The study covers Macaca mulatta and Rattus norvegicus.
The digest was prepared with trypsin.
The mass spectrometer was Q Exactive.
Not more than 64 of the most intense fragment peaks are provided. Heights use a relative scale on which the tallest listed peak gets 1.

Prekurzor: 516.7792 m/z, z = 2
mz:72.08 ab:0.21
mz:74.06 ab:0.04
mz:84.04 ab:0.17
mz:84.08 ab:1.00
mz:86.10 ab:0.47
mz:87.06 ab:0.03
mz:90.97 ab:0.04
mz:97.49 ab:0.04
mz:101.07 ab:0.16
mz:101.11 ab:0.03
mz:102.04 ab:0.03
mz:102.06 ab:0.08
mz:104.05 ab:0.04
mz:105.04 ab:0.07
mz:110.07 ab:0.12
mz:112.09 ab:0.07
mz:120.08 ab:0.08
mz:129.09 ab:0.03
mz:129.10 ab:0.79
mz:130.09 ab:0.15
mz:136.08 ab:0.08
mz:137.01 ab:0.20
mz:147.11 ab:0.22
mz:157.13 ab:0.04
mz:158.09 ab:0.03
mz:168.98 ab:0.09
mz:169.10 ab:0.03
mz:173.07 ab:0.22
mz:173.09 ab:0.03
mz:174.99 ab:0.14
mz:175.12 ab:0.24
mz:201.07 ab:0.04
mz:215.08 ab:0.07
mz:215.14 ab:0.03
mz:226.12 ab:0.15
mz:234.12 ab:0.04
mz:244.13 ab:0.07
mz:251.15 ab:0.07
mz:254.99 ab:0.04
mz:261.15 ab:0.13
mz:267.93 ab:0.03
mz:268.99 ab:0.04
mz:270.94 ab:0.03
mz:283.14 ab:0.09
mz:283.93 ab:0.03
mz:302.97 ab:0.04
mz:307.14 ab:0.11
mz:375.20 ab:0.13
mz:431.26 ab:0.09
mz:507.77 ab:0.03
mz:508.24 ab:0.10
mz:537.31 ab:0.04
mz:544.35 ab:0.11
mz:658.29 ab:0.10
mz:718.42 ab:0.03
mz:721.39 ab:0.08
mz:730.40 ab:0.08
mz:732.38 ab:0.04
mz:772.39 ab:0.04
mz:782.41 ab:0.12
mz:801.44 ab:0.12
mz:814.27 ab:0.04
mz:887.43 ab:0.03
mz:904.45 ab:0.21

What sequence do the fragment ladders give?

Neutral mass 1031.544 Da (precursor m/z 516.7792, 2+).

y ladder, read from the C-terminal end, beginning with water plus a proton (19.018):
y1 147.11: +128.09 = K
y2 261.15: +114.04 = N
y4 431.26: +170.11 = possibly A + V, or G + L/I
y5 544.35: +113.09 = L/I
y7 730.40: +186.05 = possibly A + D, or E + G
y8 801.44: +71.04 = A
y9 904.45: +103.01 = C
The gap from the last y ion to the whole peptide (MH+) is 128.10, which corresponds to K

Combined: KCA[gap 186.05]L[gap 170.11]NK. These steps give only the mass of each gap. I and L are not distinguished.

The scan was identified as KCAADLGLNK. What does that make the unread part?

AD accounts for the 186.05 gap (calc. 186.064).
GL accounts for the 170.11 gap (calc. 170.106).
Total: 1031.543 Da calculated, 1031.544 Da from the precursor.

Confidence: 99%
Annotation: 84.08 = immonium K-NH3 | 86.10 = immonium L/I | 87.06 = immonium N | 101.11 = a1 | 129.10 = y1-H2O | 130.09 = y1-NH3 | 147.11 = y1 | 215.08 = b2-NH3 | 244.13 = y2-NH3 | 261.15 = y2 | 431.26 = y4 | 507.77 = precursor-H2O++ | 544.35 = y5 | 730.40 = y7 | 772.39 = b8 | 801.44 = y8 | 887.43 = y9-NH3 | 904.45 = y9